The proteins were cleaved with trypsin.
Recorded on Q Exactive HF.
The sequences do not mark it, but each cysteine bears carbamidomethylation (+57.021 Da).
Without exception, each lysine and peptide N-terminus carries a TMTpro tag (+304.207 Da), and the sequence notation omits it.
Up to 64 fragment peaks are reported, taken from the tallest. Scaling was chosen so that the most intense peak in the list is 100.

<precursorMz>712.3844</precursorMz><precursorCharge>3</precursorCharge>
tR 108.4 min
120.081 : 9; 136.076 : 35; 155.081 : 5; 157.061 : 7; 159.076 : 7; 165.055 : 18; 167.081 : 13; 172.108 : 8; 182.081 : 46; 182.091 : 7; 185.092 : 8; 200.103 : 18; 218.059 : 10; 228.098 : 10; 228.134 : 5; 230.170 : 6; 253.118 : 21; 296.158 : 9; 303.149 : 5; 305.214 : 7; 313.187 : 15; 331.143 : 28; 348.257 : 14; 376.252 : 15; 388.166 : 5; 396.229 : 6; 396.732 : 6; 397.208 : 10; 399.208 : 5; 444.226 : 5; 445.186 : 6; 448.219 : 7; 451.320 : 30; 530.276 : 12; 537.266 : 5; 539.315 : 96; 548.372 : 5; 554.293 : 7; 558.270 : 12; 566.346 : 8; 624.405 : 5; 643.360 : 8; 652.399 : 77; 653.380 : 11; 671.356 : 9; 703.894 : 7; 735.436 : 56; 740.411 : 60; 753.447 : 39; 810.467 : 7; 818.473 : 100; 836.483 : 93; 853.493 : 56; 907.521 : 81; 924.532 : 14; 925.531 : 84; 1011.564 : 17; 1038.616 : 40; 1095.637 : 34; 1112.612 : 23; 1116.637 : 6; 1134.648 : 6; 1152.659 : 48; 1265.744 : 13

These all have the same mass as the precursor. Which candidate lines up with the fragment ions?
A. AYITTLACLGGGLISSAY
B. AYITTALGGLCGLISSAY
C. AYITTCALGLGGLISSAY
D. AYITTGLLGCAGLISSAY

Candidate B. Series b and y, matched ions: 7 for A, 11 for B, 6 for C and 6 for D.

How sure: 99%
Explained peaks: 136.076 -> imm(Y), 159.076 -> internal SA, 182.081 -> y(1)+, 218.059 -> internal CG, 228.134 -> internal LGG, 253.118 -> y(2)+, 305.214 -> intact tag, 331.143 -> internal GLC, 348.257 -> a(1)+, 376.252 -> b(1)+, 388.166 -> internal GGLC, 444.226 -> internal LCGL, 539.315 -> b(2)+, 624.405 -> a(3)+, 652.399 -> b(3)+, 735.436 -> b(4)-H2O+, 753.447 -> b(4)+, 836.483 -> b(5)-H2O+, 907.521 -> b(6)-H2O+, 925.531 -> b(6)+, 1038.616 -> b(7)+, 1095.637 -> b(8)+, 1134.648 -> b(9)-H2O+, 1152.659 -> b(9)+, 1265.744 -> b(10)+